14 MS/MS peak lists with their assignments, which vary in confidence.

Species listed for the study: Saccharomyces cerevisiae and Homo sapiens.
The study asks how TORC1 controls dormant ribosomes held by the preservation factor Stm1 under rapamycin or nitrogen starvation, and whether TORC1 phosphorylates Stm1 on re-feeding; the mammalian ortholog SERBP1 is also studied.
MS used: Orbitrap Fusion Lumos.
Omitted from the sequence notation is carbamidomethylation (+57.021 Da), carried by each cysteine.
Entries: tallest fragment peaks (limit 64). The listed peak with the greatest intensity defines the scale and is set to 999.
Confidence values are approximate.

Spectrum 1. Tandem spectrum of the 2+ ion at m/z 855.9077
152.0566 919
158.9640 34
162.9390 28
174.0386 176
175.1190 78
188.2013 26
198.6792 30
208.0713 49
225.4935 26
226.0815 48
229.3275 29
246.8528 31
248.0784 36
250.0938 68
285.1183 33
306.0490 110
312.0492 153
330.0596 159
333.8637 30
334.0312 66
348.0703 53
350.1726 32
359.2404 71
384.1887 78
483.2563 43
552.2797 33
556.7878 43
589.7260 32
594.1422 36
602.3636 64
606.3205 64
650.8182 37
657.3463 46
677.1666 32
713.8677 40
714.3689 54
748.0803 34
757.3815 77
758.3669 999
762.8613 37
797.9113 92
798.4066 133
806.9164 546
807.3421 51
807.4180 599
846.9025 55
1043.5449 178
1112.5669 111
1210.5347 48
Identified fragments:
- 175.1190: y1
- 359.2404: y3
- 602.3636: y5
- 1043.5449: y9
- 1210.5347: y10
- 762.8613: y13++
- 1112.5669: y10-H3PO4
- 556.7878: y10-H3PO4++
- 606.3205: y11-H3PO4++
- 713.8677: y13-H3PO4++
- 757.3815: y14-H3PO4++
- 384.1887: b4-H2O
- 483.2563: b5-H2O
- 806.9164: prec-H3PO4++
- 846.9025: prec-H2O++
- 714.3689: y13-H3PO4++ iso1
- 807.4180: prec-H3PO4++ iso1
Leading candidate: VSNTVS[+79.9663]PTQDKDAIR
Estimated probability: 0.99

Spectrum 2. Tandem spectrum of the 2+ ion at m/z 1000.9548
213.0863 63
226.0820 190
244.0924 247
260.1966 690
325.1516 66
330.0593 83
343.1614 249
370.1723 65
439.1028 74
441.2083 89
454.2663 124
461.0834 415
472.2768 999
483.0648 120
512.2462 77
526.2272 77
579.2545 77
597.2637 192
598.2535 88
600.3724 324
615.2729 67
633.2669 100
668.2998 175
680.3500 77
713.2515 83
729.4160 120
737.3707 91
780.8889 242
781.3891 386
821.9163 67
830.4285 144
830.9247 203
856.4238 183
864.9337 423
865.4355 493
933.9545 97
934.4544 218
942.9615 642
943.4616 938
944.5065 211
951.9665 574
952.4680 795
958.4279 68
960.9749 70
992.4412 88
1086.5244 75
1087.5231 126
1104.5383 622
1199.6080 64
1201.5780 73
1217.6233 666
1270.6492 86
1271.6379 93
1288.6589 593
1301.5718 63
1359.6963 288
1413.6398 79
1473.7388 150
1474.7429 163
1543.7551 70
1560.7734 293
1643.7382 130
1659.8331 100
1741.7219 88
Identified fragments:
- 260.1966: y2
- 472.2768: y4
- 600.3724: y5
- 729.4160: y6
- 944.5065: y8
- 1104.5383: y9
- 1217.6233: y10
- 1288.6589: y11
- 1359.6963: y12
- 680.3500: y12++
- 1473.7388: y13
- 737.3707: y13++
- 1560.7734: y14
- 780.8889: y14++
- 1659.8331: y15
- 830.4285: y15++
- 713.2515: b7
- 1741.7219: b16
- 454.2663: y4-H2O
- 1086.5244: y9-H2O
- 1199.6080: y10-H2O
- 1270.6492: y11-H2O
- 1271.6379: y11-NH3
- 1543.7551: y14-NH3
- 821.9163: y15-NH3++
- 864.9337: y16-H3PO4++
- 244.0924: b3-H3PO4
- 343.1614: b4-H3PO4
- 615.2729: b7-H3PO4
- 1643.7382: b16-H3PO4
- 951.9665: prec-H3PO4++
- 992.4412: prec-NH3++
- 213.0863: internal PD
- 781.3891: y14++ iso1
- 830.9247: y15++ iso1
- 865.4355: y16-H3PO4++ iso1
- 952.4680: prec-H3PO4++ iso1
- 1474.7429: y13 iso1
Leading candidate: SSS[+79.9663]VSNAALCNTEKPDLK
Estimated probability: 0.70
Other candidates: SS[+79.9663]SVSNAALCNTEKPDLK - 0.15; S[+79.9663]SSVSNAALCNTEKPDLK - 0.15
The doubt is over which residue is modified.

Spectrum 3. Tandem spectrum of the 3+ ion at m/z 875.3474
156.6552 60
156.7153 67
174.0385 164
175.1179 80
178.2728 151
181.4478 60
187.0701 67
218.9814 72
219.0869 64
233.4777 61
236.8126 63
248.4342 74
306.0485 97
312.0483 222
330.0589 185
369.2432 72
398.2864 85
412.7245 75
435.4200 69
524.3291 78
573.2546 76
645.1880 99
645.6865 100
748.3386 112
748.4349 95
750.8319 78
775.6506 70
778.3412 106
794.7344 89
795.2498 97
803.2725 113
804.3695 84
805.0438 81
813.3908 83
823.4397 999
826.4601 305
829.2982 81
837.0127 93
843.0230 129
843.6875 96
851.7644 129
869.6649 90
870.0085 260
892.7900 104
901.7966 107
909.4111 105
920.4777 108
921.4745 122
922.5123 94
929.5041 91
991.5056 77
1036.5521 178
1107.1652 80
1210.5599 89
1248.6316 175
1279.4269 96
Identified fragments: none made
Leading candidate: none found

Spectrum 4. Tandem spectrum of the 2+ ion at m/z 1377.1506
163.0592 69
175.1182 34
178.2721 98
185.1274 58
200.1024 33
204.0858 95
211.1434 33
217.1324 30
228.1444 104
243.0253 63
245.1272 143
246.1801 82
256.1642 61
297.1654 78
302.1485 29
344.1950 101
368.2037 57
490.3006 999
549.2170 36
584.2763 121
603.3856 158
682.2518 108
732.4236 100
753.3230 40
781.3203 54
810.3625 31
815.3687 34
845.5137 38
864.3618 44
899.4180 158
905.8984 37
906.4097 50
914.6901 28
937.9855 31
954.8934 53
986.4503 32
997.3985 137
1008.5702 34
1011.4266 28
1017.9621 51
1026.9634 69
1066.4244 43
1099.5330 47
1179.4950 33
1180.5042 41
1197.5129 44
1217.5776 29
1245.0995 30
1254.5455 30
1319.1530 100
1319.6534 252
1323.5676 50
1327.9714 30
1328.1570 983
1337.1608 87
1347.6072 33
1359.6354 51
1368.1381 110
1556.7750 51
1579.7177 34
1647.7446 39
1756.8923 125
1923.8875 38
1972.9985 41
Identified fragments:
- 246.1801: y2
- 490.3006: y4
- 603.3856: y5
- 732.4236: y6
- 845.5137: y7
- 1008.5702: y8
- 1556.7750: y14
- 1756.8923: y16
- 228.1444: b2
- 682.2518: b6
- 781.3203: b7
- 997.3985: b9
- 1197.5129: b11
- 954.8934: b18++
- 1011.4266: b19++
- 297.1654: b3-H3PO4
- 368.2037: b4-H3PO4
- 549.2170: b5-H2O
- 584.2763: b6-H3PO4
- 864.3618: b8-H2O
- 899.4180: b9-H3PO4
- 986.4503: b10-H3PO4
- 1066.4244: b10-H2O
- 1099.5330: b11-H3PO4
- 1179.4950: b11-H2O
- 1647.7446: b17-H3PO4
- 905.8984: b18-H3PO4++
- 1923.8875: b19-H3PO4
- 1026.9634: b20-H3PO4++
- 753.3230: a7
- 1328.1570: prec-H3PO4++
- 1368.1381: prec-H2O++
- 211.1434: internal IP
- 217.1324: internal PF-CO
- 245.1272: internal PF
- 344.1950: internal PFV
- 906.4097: b18-H3PO4++ iso1
- 1180.5042: b11-H2O iso1
Leading candidate: RAS[+79.9663]ATDVTDSLGSTSSEYIEIPFVK
Estimated probability: 0.98

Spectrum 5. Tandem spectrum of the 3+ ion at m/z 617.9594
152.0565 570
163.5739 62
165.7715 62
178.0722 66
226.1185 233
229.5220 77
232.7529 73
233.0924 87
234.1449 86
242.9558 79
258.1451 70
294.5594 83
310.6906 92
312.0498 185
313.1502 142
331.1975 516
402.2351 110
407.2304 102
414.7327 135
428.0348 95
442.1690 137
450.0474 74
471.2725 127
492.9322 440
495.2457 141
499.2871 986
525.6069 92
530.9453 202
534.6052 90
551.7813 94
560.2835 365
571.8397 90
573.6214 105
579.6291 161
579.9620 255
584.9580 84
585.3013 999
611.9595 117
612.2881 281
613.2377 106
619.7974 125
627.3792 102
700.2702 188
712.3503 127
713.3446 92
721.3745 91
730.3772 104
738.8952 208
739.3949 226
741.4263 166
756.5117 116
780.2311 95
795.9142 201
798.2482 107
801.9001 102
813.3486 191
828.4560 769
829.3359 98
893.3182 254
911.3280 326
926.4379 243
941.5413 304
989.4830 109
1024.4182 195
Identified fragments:
- 234.1449: y2
- 331.1975: y3
- 402.2351: y4
- 499.2871: y5
- 627.3792: y6
- 741.4263: y7
- 828.4560: y8
- 414.7327: y8++
- 941.5413: y9
- 471.2725: y9++
- 798.2482: b6
- 911.3280: b7
- 1024.4182: b8
- 738.8952: y14-H3PO4++
- 795.9142: y15-H3PO4++
- 700.2702: b6-H3PO4
- 780.2311: b6-H2O
- 813.3486: b7-H3PO4
- 893.3182: b7-H2O
- 926.4379: b8-H3PO4
- 712.3503: b13-H3PO4++
- 585.3013: prec-H3PO4+++
- 611.9595: prec-H2O+++
- 612.2881: prec-NH3+++
- 739.3949: y14-H3PO4++ iso1
Leading candidate: YNS[+79.9663]HESILSNKPAPSK
Estimated probability: 0.90
Other candidates: YNSHES[+79.9663]ILSNKPAPSK - 0.10
The doubt is over which residue is modified.

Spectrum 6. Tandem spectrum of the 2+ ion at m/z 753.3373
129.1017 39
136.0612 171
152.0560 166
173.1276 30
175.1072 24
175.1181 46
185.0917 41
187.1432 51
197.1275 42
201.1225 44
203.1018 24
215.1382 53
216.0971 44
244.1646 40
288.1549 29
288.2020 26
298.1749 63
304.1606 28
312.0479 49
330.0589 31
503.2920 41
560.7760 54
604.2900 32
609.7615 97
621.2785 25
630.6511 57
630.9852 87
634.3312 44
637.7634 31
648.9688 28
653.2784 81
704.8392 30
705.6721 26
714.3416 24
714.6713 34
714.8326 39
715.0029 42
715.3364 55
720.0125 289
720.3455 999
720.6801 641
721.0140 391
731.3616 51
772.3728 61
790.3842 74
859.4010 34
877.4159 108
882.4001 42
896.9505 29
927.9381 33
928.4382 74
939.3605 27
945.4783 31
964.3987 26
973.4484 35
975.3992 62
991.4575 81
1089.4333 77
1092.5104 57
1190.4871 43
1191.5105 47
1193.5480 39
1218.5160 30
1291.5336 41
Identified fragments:
- 175.1181: y1
- 288.2020: y2
- 503.2920: y4
- 634.3312: y5
- 975.3992: y8
- 1089.4333: y9
- 1190.4871: y10
- 1291.5336: y11
- 215.1382: b2
- 790.3842: y7-H3PO4
- 877.4159: y8-H3PO4
- 991.4575: y9-H3PO4
- 1092.5104: y10-H3PO4
- 1193.5480: y11-H3PO4
- 637.7634: y11-NH3++
- 197.1275: b2-H2O
- 298.1749: b3-H2O
- 187.1432: a2
Leading candidate: LTTTNSS[+79.9663]SMSQLR
Estimated probability: 0.50
Other candidates: LTTTNSSS[+79.9663]MSQLR - 0.35; LTTTNS[+79.9663]SSMSQLR - 0.10
The doubt is over which residue is modified.

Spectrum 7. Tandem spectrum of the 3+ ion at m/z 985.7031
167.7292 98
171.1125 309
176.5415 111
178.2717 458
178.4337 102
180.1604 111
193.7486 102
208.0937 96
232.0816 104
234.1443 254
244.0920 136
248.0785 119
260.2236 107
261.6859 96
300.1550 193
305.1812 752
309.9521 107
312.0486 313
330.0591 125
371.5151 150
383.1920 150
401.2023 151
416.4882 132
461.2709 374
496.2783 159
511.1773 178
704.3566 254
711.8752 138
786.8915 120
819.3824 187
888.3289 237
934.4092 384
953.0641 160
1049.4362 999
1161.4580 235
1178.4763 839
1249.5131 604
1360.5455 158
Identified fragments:
- 234.1443: y2
- 305.1812: y3
- 461.2709: y5
- 704.3566: y7
- 819.3824: y8
- 934.4092: y9
- 1049.4362: y10
- 1178.4763: y11
- 1249.5131: y12
- 171.1125: b2
- 300.1550: b3
- 401.2023: b4
- 1161.4580: y11-NH3
- 1360.5455: y13-H2O
- 383.1920: b4-H2O
- 496.2783: b5-H2O
- 244.0920: internal EN
Leading candidate: GLETIDNGAES[+79.9663]S[+79.9663]ENEAEDDDNEGVASK
Estimated probability: 0.85

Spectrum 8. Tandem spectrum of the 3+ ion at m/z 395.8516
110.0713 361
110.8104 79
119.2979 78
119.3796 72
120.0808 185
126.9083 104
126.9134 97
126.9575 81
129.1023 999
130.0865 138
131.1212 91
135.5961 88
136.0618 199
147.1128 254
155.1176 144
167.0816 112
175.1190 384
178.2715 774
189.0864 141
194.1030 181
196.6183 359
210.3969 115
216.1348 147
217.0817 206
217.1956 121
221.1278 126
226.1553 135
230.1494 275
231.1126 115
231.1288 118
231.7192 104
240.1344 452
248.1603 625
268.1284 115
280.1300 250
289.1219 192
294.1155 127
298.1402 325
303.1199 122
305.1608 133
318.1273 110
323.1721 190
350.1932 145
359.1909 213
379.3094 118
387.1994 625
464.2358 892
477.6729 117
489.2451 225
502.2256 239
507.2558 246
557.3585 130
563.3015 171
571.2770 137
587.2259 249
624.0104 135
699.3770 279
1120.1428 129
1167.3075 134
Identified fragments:
- 147.1128: y1
- 248.1603: y2
- 464.2358: y4
- 563.3015: y5
- 129.1023: y1-H2O
- 130.0865: y1-NH3
- 231.1288: y2-NH3
- 359.1909: y3-H2O
- 240.1344: b2-H2O
- 303.1199: b5-H2O++
- 230.1494: a2
- 318.1273: internal SET
Leading candidate: EKT[+79.9663]PSVSETK
Estimated probability: 0.60
Other candidates: EKTPS[+79.9663]VSETK - 0.30
The doubt is over which residue is modified.

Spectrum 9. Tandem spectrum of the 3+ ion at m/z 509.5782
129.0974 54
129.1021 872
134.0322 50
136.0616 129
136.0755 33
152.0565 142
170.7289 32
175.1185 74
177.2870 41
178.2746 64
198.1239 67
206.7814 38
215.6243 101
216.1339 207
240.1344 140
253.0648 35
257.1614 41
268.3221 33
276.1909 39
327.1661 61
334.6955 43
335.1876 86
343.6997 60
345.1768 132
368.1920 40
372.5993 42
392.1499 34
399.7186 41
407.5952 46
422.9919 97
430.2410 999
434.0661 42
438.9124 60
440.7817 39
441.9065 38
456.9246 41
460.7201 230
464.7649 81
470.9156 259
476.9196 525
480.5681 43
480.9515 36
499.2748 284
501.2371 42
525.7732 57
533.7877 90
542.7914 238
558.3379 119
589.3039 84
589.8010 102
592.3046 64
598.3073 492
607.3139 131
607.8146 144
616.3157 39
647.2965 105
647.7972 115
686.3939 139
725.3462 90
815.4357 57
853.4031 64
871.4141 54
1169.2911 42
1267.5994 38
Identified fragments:
- 175.1185: y1
- 430.2410: y4
- 215.6243: y4++
- 558.3379: y5
- 686.3939: y6
- 343.6997: y6++
- 815.4357: y7
- 464.7649: y8++
- 480.5681: y12+++
- 216.1339: b2
- 345.1768: b3
- 334.6955: y6-H2O++
- 335.1876: y6-NH3++
- 499.2748: y9-H3PO4++
- 542.7914: y10-H3PO4++
- 607.3139: y11-H3PO4++
- 647.2965: y11-H2O++
- 198.1239: b2-H2O
- 327.1661: b3-H2O
- 871.4141: b8-H3PO4
- 476.9196: prec-H3PO4+++
- 257.1614: internal QK
- 607.8146: y11-H3PO4++ iso1
- 647.7972: y11-H2O++ iso1
Leading candidate: SKESS[+79.9663]IEQKPASR
Estimated probability: 0.90
Other candidates: SKES[+79.9663]SIEQKPASR - 0.10
The doubt is over which residue is modified.

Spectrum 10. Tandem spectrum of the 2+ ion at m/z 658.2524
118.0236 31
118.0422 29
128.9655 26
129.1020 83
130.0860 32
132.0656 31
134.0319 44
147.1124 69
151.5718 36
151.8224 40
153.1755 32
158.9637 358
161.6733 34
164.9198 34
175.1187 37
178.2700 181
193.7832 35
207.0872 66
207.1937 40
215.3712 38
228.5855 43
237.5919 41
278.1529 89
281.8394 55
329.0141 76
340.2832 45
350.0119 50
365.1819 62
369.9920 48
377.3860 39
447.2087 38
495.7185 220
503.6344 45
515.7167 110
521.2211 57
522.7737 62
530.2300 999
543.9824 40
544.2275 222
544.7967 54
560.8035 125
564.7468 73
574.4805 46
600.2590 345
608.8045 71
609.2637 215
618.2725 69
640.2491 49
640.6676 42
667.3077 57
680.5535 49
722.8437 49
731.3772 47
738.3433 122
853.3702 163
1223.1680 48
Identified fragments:
- 147.1124: y1
- 278.1529: y2
- 365.1819: y3
- 667.3077: y6
- 738.3433: y7
- 853.3702: y8
- 495.7185: y9++
- 129.1020: y1-H2O
- 130.0860: y1-NH3
- 530.2300: y10-H3PO4++
- 609.2637: prec-H3PO4++
Leading candidate: ASS[+79.9663]HDASNTSMK
Estimated probability: 0.70
Other candidates: AS[+79.9663]SHDASNTSMK - 0.30
The doubt is over which residue is modified.

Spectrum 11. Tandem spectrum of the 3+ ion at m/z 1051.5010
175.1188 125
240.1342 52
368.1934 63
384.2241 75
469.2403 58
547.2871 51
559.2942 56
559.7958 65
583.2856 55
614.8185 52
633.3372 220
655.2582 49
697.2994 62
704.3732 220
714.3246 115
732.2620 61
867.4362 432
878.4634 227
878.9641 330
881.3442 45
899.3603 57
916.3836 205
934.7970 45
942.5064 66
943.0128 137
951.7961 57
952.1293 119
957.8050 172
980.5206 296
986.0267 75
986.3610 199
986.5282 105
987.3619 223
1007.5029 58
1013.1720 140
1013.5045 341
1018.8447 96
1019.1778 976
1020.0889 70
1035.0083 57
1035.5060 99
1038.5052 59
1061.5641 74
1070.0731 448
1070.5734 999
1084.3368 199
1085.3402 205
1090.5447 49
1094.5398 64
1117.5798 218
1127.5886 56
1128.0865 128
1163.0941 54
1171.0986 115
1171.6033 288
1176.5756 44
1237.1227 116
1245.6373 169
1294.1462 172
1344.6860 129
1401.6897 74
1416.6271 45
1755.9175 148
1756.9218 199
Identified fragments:
- 175.1188: y1
- 633.3372: y5
- 704.3732: y6
- 867.4362: y7
- 980.5206: y8
- 1117.5798: y9
- 559.2942: y9++
- 1245.6373: y10
- 1755.9175: y15
- 878.4634: y15++
- 942.5064: y16++
- 986.0267: y17++
- 1070.0731: y19++
- 1127.5886: y20++
- 1171.0986: y21++
- 1061.5641: y19-NH3++
- 368.1934: b4-H3PO4
- 469.2403: b5-H3PO4
- 583.2856: b6-H3PO4
- 714.3246: b7-H3PO4
- 916.3836: b9-H3PO4
- 1094.5398: b21-H3PO4++
- 1018.8447: prec-H3PO4+++
- 384.2241: internal PASK
- 559.7958: y9++ iso1
- 878.9641: y15++ iso1
- 943.0128: y16++ iso1
- 986.5282: y17++ iso1
- 1070.5734: y19++ iso1
- 1128.0865: y20++ iso1
- 1171.6033: y21++ iso1
- 1756.9218: y15 iso1
Leading candidate: ALS[+79.9663]NTNMSDPASKPNSLVQHLYAPVFDR
Estimated probability: 0.70
Other candidates: ALSNT[+79.9663]NMSDPASKPNSLVQHLYAPVFDR - 0.30
The doubt is over which residue is modified.

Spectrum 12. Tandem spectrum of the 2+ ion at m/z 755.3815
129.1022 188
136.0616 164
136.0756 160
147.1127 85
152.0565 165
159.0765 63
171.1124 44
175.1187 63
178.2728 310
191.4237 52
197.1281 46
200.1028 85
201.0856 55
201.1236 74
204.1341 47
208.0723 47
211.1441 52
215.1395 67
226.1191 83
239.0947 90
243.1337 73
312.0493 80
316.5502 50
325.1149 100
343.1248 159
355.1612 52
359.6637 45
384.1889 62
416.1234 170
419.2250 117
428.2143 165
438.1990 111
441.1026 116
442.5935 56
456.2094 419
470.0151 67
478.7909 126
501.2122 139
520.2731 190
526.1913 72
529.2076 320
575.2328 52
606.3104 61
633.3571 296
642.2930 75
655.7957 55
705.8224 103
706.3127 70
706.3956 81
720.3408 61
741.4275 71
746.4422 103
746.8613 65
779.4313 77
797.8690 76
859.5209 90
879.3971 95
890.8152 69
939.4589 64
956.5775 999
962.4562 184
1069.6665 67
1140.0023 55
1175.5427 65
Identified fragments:
- 147.1127: y1
- 419.2250: y4
- 520.2731: y5
- 633.3571: y6
- 746.4422: y7
- 859.5209: y8
- 956.5775: y9
- 478.7909: y9++
- 1069.6665: y10
- 159.0765: b2
- 441.1026: b4
- 129.1022: y1-H2O
- 343.1248: b4-H3PO4
- 456.2094: b5-H3PO4
- 779.4313: b8-H3PO4
- 706.3956: prec-H3PO4++
- 197.1281: internal IT-H2O
- 211.1441: internal LP
- 215.1395: internal IT
Leading candidate: TGS[+79.9663]DLPLIITSANK
Estimated probability: 0.90
Other candidates: T[+79.9663]GSDLPLIITSANK - 0.10
The doubt is over which residue is modified.

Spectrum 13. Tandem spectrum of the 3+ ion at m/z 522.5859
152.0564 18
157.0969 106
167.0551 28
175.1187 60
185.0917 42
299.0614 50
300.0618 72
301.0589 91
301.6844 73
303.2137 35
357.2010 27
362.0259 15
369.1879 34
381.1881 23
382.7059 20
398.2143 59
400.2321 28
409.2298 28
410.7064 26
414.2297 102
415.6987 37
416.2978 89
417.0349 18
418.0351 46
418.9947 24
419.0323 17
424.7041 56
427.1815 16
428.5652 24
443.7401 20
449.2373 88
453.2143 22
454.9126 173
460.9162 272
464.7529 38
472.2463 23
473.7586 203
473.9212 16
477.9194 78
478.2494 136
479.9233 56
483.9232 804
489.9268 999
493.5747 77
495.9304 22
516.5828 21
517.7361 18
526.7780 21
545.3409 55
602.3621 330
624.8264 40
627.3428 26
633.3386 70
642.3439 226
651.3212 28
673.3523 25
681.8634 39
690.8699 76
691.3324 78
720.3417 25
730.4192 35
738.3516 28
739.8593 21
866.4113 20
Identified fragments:
- 175.1187: y1
- 303.2137: y2
- 416.2978: y3
- 545.3409: y4
- 602.3621: y5
- 301.6844: y5++
- 730.4192: y6
- 409.2298: y7++
- 691.3324: y12++
- 739.8593: y13++
- 493.5747: y13+++
- 185.0917: b2
- 398.2143: b4
- 357.2010: y6-NH3++
- 443.7401: y8-H3PO4++
- 642.3439: y12-H3PO4++
- 690.8699: y13-H3PO4++
- 381.1881: b4-NH3
- 651.3212: b7-H3PO4
- 738.3516: b8-H3PO4
- 866.4113: b9-H3PO4
- 157.0969: a2
- 489.9268: prec-H3PO4+++
- 516.5828: prec-H2O+++
Leading candidate: SPGRPSS[+79.9663]SQGEIKR
Estimated probability: 0.75
Other candidates: SPGRPSSS[+79.9663]QGEIKR - 0.15; SPGRPS[+79.9663]SSQGEIKR - 0.10
The doubt is over which residue is modified.

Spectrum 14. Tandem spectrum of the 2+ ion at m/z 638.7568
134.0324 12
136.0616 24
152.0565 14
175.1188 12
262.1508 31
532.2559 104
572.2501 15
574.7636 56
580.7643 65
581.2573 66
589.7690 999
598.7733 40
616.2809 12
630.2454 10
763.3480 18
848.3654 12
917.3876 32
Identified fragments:
- 175.1188: y1
- 262.1508: y2
- 581.2573: y10++
- 848.3654: b8
- 616.2809: y6-H3PO4
- 763.3480: y7-H3PO4
- 532.2559: y10-H3PO4++
- 572.2501: y10-H2O++
- 917.3876: b9-H3PO4
- 589.7690: prec-H3PO4++
- 630.2454: prec-NH3++
Leading candidate: DSGRFGNNS[+79.9663]SR
Estimated probability: 0.95